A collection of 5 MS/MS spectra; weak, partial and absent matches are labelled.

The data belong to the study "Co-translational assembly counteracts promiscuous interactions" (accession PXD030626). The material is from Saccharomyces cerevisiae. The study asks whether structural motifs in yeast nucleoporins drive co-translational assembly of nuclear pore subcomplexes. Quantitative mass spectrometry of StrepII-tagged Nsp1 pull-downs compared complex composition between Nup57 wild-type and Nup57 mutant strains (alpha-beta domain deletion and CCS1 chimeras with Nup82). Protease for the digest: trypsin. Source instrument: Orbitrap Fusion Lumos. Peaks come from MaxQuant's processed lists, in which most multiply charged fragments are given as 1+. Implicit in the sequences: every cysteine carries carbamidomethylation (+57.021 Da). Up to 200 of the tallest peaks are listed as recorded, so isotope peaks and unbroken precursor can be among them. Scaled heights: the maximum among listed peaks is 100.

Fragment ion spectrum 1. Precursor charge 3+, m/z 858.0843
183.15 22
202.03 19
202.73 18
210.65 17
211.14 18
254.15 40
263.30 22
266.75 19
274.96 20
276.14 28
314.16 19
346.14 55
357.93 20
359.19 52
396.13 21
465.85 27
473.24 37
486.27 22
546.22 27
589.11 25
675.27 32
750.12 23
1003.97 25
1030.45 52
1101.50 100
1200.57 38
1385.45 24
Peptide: [+27.9949]-IGM[+15.9949]AEEIVPLFQVAWNDAANPDK
ID confidence: 40%
What each peak is: 359.19 -> y3, 473.24 -> y4, 1030.45 -> y9, 1101.50 -> y10, 1200.57 -> y11, 346.14 -> b3, 546.22 -> b5, 675.27 -> b6, 183.15 -> int. PL-CO, 211.14 -> int. PL, 276.14 -> int. FQ, 486.27 -> int. PLFQ

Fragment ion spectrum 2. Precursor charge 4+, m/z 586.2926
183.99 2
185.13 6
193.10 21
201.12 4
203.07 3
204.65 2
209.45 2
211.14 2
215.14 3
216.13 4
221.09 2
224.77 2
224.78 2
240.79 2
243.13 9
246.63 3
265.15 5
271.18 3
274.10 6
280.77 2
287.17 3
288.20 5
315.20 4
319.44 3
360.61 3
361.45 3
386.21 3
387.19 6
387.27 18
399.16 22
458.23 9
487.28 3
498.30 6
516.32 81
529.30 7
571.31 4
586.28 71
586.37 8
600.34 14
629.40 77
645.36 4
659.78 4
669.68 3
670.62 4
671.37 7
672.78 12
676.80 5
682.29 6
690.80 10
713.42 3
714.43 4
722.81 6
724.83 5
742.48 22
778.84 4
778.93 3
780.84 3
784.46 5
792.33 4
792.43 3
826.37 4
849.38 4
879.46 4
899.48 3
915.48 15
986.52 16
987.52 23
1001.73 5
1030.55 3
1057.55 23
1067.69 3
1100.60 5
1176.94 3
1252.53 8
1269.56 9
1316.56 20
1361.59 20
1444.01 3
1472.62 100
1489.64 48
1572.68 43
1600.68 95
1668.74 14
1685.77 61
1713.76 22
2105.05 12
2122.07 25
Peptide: GYDNQVIMNASLQQLIEVLR and a calcium ion in place of two protons (+37.947 Da), position not fixed by the fragments
ID confidence: 40%
What each peak is: 288.20 -> y2, 387.27 -> y3, 516.32 -> y4, 629.40 -> y5, 315.20 -> y5^2, 742.48 -> y6, 2122.07 -> y18, 221.09 -> b2, 1472.62 -> b13, 1600.68 -> b14, 1713.76 -> b15, 271.18 -> y2-NH3, 498.30 -> y4-H2O, 2105.05 -> y18-NH3, 193.10 -> a2, 1572.68 -> a14, 1685.77 -> a15, 201.12 -> int. SL, 215.14 -> int. IE-CO, 243.13 -> int. IE

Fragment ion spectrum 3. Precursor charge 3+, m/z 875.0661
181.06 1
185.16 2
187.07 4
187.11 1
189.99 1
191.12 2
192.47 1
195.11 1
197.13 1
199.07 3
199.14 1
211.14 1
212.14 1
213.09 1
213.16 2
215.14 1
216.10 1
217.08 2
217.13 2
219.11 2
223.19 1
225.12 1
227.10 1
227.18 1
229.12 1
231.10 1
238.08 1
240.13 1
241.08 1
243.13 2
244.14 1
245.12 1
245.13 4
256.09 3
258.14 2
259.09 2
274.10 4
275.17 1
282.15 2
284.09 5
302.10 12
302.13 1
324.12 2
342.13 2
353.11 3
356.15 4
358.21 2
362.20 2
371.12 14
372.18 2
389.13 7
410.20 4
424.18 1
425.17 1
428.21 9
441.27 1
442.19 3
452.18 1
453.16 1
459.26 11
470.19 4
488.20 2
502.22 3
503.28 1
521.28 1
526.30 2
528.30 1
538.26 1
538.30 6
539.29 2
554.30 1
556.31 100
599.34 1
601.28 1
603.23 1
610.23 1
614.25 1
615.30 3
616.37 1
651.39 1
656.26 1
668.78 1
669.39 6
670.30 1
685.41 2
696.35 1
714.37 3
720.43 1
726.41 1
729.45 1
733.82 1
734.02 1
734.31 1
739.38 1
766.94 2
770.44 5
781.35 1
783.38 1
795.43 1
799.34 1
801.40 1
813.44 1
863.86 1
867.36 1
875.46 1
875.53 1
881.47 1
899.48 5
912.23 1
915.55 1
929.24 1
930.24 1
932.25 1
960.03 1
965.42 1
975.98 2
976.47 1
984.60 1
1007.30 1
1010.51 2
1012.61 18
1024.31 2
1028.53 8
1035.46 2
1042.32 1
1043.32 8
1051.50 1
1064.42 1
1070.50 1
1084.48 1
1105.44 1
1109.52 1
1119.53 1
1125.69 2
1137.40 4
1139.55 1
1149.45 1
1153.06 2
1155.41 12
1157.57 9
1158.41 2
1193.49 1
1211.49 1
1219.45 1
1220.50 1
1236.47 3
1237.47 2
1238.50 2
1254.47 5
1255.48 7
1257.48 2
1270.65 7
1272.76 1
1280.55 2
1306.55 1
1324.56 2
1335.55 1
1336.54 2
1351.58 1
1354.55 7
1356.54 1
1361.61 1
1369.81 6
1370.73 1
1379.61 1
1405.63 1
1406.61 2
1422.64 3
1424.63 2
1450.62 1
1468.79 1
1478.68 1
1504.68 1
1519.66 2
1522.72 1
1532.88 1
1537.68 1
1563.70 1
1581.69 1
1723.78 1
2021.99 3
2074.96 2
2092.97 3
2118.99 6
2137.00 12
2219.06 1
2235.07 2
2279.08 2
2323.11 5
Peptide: DGESVDASDLLVVLEEETLPPSQK with an iron(III) ion in place of three protons (+52.911 Da); the site is not settled
ID confidence: 90%
What each peak is: 275.17 -> y2, 362.20 -> y3, 459.26 -> y4, 556.31 -> y5, 669.39 -> y6, 770.44 -> y7, 899.48 -> y8, 1028.53 -> y9, 1157.57 -> y10, 1270.65 -> y11, 1468.79 -> y13, 2235.07 -> y20, 302.10 -> b3, 389.13 -> b4, 488.20 -> b5, 603.23 -> b6, 929.24 -> b9, 1042.32 -> b10, 1155.41 -> b11, 1254.47 -> b12, 258.14 -> y2-NH3, 538.30 -> y5-H2O, 651.39 -> y6-H2O, 881.47 -> y8-H2O, 1010.51 -> y9-H2O, 1139.55 -> y10-H2O, 1109.52 -> y20-NH3^2, 284.09 -> b3-H2O, 371.12 -> b4-H2O, 470.19 -> b5-H2O, 656.26 -> b7-H2O, 1024.31 -> b10-H2O, 1137.40 -> b11-H2O, 1236.47 -> b12-H2O, 274.10 -> a3, 185.16 -> int. LV-CO, 187.07 -> int. GE, 187.11 -> int. SV, 195.11 -> int. PP, 197.13 -> int. TL-H2O, 199.07 -> int. ES-H2O, 199.14 -> int. VV, 211.14 -> int. LP, 213.09 -> int. ET-H2O, 213.16 -> int. LV, 215.14 -> int. TL, 216.10 -> int. SQ, 217.08 -> int. ES, 225.12 -> int. LE-H2O, 227.18 -> int. LL, 231.10 -> int. ET, 241.08 -> int. EE-H2O, 243.13 -> int. LE, 259.09 -> int. EE, 282.15 -> int. PPS, 302.13 -> int. SVD, 372.18 -> int. LEE, 410.20 -> int. PPSQ, 441.27 -> int. VVLE, 244.14 -> int. LE+i, 1237.47 -> b12-H2O+i, 1255.48 -> b12+i

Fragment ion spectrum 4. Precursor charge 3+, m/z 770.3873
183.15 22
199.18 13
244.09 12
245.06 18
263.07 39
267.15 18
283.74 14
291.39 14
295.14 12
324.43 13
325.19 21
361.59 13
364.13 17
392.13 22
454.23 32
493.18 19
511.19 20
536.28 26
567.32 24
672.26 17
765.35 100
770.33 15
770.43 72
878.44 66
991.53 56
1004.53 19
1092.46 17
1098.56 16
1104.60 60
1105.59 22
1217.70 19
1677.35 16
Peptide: [+27.9949]-M[+15.9949]SFTQPINEILILNDNFQK
ID confidence: 35%
What each peak is: 536.28 -> y4, 765.35 -> y6, 878.44 -> y7, 991.53 -> y8, 1104.60 -> y9, 1217.70 -> y10, 263.07 -> b2, 511.19 -> b4, 1092.46 -> b9, 245.06 -> b2-H2O, 392.13 -> b3-H2O, 493.18 -> b4-H2O, 244.09 -> int. NE, 325.19 -> int. PIN, 454.23 -> int. PINE, 567.32 -> int. PINEI

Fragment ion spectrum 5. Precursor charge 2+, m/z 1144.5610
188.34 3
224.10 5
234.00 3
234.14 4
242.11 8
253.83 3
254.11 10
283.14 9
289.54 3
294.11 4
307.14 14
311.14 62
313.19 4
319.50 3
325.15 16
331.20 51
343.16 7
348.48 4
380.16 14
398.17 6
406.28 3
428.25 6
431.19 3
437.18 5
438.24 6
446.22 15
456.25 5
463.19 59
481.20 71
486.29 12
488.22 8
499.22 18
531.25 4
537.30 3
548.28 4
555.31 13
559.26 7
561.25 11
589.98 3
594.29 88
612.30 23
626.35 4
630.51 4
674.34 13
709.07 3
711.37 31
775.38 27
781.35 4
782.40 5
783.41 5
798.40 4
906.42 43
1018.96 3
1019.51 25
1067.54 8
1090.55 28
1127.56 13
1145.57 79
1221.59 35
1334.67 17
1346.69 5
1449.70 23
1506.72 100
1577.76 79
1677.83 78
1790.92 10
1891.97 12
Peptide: [+27.9949]-QPGSTIVAGDIMAIMTLDDPSK
ID confidence: 90%
Calculated mass: 2287.1076 Da
Backbone bonds with an ion: 19 of 21
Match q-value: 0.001
What each peak is: 234.14 -> y2, 331.20 -> y3, 446.22 -> y4, 561.25 -> y5, 674.34 -> y6, 775.38 -> y7, 906.42 -> y8, 1019.51 -> y9, 1090.55 -> y10, 1221.59 -> y11, 1334.67 -> y12, 1449.70 -> y13, 1506.72 -> y14, 1577.76 -> y15, 254.11 -> b2, 311.14 -> b3, 398.17 -> b4, 499.22 -> b5, 612.30 -> b6, 711.37 -> b7, 782.40 -> b8, 1067.54 -> b11, 313.19 -> y3-H2O, 294.11 -> b3-NH3, 380.16 -> b4-H2O, 481.20 -> b5-H2O, 594.29 -> b6-H2O, 283.14 -> a3, 224.10 -> int. PGS-H2O, 242.11 -> int. PGS, 343.16 -> int. PGST, 431.19 -> int. DIMA, 456.25 -> int. PGSTI, 555.31 -> int. PGSTIV